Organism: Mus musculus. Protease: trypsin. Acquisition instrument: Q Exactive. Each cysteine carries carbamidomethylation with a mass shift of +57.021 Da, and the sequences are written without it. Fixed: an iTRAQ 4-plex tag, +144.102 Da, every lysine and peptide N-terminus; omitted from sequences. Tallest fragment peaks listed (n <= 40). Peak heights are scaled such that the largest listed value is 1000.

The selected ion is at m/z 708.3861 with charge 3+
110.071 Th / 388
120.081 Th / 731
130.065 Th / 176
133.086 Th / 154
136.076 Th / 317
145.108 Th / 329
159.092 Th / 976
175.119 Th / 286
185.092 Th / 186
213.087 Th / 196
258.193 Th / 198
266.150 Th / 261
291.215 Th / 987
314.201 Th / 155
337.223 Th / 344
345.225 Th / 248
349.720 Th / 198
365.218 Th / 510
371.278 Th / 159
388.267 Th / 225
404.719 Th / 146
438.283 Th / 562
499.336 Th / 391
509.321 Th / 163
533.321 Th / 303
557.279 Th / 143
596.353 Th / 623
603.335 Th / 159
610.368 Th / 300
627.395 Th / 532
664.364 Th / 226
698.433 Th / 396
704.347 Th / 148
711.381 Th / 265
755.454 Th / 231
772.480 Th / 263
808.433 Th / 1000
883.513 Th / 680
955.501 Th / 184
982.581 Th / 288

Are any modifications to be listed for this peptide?
No, none to report.

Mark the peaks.
- y1, 291.215
- y2, 438.283
- y3, 509.321
- y4, 596.353
- y5, 711.381
- y6, 808.433
- y6++, 404.719
- y7, 955.501
- b1, 258.193
- b2, 371.278
- b3, 499.336
- b4, 627.395
- b5, 698.433
- b6, 755.454
- b7, 883.513
- b8, 982.581
- b4-NH3, 610.368
- internal PD-CO, 185.092
- internal PD, 213.087
- Imm-F, 120.081
- Imm-W, 159.092
- whole tag, 145.108

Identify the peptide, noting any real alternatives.
IIQQAGQVWFPDSAFK, probability 99%

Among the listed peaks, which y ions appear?
y1, y2, y3, y4, y5, y6 and y7.